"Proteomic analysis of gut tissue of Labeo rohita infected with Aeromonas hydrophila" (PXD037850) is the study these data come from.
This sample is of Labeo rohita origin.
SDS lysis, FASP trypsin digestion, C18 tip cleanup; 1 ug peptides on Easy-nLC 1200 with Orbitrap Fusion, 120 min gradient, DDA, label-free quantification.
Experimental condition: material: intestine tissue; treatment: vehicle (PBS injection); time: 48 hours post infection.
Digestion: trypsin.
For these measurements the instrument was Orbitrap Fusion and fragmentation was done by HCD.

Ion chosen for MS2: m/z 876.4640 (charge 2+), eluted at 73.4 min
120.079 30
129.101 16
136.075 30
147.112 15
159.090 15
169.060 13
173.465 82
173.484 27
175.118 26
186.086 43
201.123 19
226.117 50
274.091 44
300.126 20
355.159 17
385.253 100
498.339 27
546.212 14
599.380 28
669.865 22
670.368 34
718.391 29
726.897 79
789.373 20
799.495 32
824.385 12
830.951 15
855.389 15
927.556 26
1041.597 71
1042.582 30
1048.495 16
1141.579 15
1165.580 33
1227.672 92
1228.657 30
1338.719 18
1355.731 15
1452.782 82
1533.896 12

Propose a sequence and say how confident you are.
{"NANPQWNQSLTLPIR": "99%"}

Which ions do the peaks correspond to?
y1 175.118, y3 385.253, y4 498.339, y5 599.380, y7 799.495, y8 927.556, y9 1041.597, y10 1227.672, y11 1355.731, y12 1452.782, y12 2+ 726.897, b2 186.086, b3 300.126, y11-NH3 1338.719, y11-NH3 2+ 669.865, y12-NH3 2+ 718.391, b2-NH3 169.060, int(SL) 201.123, int(PQ) 226.117, imm(W) 159.090, y11-NH3 2+ 13C 670.368

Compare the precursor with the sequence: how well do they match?
Expected m/z 876.4630; deviation +1.1 ppm.

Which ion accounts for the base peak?
At m/z 385.253: y3, corresponding to the last 3 residues (PIR), charge 1+.